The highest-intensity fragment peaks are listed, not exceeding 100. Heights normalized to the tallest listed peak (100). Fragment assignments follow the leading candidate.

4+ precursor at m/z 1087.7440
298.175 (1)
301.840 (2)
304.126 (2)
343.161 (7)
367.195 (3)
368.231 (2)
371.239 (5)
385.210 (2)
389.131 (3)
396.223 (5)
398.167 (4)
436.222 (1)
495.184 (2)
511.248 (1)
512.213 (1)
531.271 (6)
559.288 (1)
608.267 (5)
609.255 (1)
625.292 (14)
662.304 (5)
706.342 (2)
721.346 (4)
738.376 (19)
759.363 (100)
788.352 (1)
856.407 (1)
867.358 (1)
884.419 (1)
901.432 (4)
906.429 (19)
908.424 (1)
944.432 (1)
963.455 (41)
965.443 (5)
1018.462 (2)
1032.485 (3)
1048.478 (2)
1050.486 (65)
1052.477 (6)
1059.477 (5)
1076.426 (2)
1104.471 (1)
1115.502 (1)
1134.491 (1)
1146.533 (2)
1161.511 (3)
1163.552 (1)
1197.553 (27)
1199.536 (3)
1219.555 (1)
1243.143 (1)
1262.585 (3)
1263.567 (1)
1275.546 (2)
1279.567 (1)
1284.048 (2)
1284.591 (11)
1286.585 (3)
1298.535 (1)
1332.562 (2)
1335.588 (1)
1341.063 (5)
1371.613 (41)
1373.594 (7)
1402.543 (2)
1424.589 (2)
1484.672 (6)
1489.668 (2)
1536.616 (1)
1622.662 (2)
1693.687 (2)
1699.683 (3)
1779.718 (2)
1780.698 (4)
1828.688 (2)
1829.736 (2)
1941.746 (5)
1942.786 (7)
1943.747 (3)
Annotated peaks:
y3 +VPR	371.239
y4 +C[Carbamidomethyl]	531.271
y5 +M	662.304
y6 +P	759.363
y7 +F	906.429
y8 +G	963.455
y9 +S	1050.486
y10 +F	1197.553
y11 +S	1284.591
y12 +S	1371.613
b3 +IND	343.161
b6 +PNA	625.292
b7 +I	738.376
b8 +Y	901.432
b21 2+	1161.511
y9-H2O	1032.485
b6-NH3	608.267
b7-NH3	721.346
b8-NH3	884.419
b19-H2O 2+	1059.477
int(PSI)	298.175
int(PSIS)	385.210
int(PMC[Carbamidomethyl])	389.131
int(PNAI)	396.223
int(DPNA)	398.167
int(PNAIY)	559.288
Proposed sequence: INDPNAIYSAGYTSHPFWTADDENPSISSFSGFPMC[Carbamidomethyl]VPR
Probability: 90%
Explained intensity: 76%
Precursor neutral mass: 4346.947 Da
Order not fixed by the main ion series: I1-D3, P4-A6, S9-D21, D22-I27, V37-R39

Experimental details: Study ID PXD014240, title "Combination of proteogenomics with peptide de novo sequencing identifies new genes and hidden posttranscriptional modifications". The sample was prepared from Sordaria macrospora. Experimental condition: strain: R19027 (wild type); genotype: wild type; genome: PRJNA391581; material: mycelium; time: 7 days; medium: BMM liquid medium; method: trypsin digestion, pH 8. Digestion enzyme: trypsin.